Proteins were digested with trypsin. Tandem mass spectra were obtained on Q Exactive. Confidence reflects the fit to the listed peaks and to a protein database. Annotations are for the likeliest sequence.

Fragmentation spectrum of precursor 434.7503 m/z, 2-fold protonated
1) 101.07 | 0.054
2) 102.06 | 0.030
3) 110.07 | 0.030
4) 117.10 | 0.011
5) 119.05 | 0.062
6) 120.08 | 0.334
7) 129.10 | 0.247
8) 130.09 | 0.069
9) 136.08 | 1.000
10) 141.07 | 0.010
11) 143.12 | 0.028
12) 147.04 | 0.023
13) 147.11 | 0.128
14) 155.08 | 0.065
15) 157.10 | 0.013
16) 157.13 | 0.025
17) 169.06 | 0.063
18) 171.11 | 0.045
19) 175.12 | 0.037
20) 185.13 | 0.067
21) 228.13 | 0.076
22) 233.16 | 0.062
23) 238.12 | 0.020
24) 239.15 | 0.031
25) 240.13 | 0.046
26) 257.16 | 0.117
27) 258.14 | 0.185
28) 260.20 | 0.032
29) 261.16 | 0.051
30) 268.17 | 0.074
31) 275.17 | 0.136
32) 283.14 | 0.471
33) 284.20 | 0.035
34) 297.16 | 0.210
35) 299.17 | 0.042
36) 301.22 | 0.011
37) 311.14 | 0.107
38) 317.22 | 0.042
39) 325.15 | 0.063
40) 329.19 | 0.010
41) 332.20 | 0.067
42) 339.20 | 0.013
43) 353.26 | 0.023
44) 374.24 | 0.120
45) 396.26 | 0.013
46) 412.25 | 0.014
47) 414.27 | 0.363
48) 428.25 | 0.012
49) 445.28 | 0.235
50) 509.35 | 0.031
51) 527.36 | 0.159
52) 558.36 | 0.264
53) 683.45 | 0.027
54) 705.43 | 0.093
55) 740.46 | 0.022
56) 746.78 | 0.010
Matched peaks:
147.11  y1
275.17  y2
374.24  y3
445.28  y4
558.36  y5
705.43  y6
311.14  b2
129.10  y1-H2O
130.09  y1-NH3
257.16  y2-H2O
258.14  y2-NH3
428.25  y4-NH3
283.14  a2
143.12  internal-AV-CO
157.13  internal-IA-CO
171.11  internal-AV
185.13  internal-IA
228.13  internal-VQ
233.16  internal-FI-CO
261.16  internal-FI
284.20  internal-IAV
299.17  internal-AVQ
332.20  internal-FIA
101.07  imm Q
120.08  imm F
136.08  imm Y
Matches:
* YFIAVQK | 0.99
Modified residues: none | Precursor mass error: +0.7 ppm | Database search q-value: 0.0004 | Order not shown by the fragments: none
Looks chimeric with: EGGVLPGIK/2 at m/z 435.26, with y2 260.20, y3 317.22, y4 414.27, y5 527.36, y7 683.45, y8 740.46